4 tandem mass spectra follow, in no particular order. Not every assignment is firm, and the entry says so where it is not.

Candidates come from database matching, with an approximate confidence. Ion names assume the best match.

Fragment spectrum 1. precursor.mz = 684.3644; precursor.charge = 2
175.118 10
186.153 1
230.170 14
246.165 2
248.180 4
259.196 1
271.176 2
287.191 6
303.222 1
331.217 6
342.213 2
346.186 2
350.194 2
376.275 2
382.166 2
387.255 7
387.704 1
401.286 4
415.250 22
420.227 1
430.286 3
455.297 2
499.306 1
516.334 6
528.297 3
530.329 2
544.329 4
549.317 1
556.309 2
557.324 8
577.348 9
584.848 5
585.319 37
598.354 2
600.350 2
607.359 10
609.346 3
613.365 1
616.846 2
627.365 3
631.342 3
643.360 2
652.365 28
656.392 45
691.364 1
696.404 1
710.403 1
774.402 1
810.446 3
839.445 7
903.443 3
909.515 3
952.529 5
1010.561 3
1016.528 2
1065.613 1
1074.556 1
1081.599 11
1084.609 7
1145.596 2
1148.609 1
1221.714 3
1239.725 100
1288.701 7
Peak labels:
652.365  p-CH4SO++
230.170  cleaved tag
175.118  y1
331.217  b1
516.334  a3
544.329  b3
401.286  y3
430.286  b2
903.443  b6-CH4SO
627.365  b4-CH4SO
271.176  y2-NH3
1016.528  b7-CH4SO
530.329  y4
691.364  b4
774.402  b5-CH4SO
613.365  y5-CH4SO
303.222  a1
Potential peptides:
1. [+229.1629]-TVNM[+15.9949]M[+15.9949]ELIR (prob. 90%)

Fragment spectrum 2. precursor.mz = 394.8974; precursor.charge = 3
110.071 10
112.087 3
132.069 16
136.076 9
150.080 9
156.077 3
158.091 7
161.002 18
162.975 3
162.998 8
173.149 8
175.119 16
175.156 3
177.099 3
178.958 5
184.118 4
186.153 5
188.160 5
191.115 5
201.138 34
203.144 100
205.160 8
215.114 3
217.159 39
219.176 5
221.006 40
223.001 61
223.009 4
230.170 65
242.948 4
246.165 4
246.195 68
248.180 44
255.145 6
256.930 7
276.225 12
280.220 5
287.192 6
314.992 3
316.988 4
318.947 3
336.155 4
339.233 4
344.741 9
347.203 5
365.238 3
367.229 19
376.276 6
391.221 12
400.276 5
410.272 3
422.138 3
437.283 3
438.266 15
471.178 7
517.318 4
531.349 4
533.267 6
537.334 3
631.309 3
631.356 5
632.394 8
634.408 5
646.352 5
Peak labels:
230.170  cleaved tag
367.229  b1
175.119  y1
438.266  b2
110.071  H immonium
158.091  y1-NH3
646.352  y5
184.118  b1++
339.233  a1
537.334  b3
410.272  a2
112.087  R-NH3 immonium
Potential peptides:
1. [+229.1629]-HAVELTQR (prob. 30%)

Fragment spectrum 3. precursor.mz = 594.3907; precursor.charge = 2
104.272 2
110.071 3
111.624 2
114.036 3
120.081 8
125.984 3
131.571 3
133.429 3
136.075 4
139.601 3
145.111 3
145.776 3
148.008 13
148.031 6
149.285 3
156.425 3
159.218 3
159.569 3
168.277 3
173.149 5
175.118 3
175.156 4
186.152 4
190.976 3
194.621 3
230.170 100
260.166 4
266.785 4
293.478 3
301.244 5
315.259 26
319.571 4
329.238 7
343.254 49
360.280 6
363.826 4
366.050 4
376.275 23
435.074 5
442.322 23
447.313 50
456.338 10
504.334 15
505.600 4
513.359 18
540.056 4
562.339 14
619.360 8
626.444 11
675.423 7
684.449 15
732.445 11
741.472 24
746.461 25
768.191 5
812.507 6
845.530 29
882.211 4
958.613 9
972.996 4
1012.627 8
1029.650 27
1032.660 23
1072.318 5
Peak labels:
230.170  cleaved tag
447.313  y2
343.254  b1
845.530  y6
315.259  a1
746.461  y5
741.472  b5
442.322  b2
376.275  y1
513.359  b3
562.339  y3
626.444  b4
675.423  y4
812.507  b6
Potential peptides:
1. [+229.1629]-IVALDAK[+229.1629] (prob. 25%)
2. [+229.1629]-IVLADAK[+229.1629] (prob. 15%)

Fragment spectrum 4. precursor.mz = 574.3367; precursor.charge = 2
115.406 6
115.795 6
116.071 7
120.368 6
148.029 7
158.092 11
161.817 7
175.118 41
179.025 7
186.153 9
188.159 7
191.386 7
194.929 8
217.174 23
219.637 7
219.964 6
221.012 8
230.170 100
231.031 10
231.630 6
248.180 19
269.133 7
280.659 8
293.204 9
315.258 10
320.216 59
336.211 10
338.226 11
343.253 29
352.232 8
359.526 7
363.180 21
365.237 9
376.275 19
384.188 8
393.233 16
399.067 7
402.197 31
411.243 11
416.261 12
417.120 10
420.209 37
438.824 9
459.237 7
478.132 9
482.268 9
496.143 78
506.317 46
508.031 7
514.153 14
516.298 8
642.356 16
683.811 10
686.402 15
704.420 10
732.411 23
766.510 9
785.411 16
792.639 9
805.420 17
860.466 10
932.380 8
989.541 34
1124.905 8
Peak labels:
230.170  cleaved tag
506.317  b2
175.118  y1
343.253  b1
732.411  b4
805.420  y6
642.356  y5
416.261  y3
158.092  y1-NH3
315.258  a1
860.466  b5
704.420  a4
Potential peptides:
1. [+229.1629]-LYPEQLR (prob. 55%)

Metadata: The digestion used trypsin. Source instrument: Orbitrap Fusion Lumos.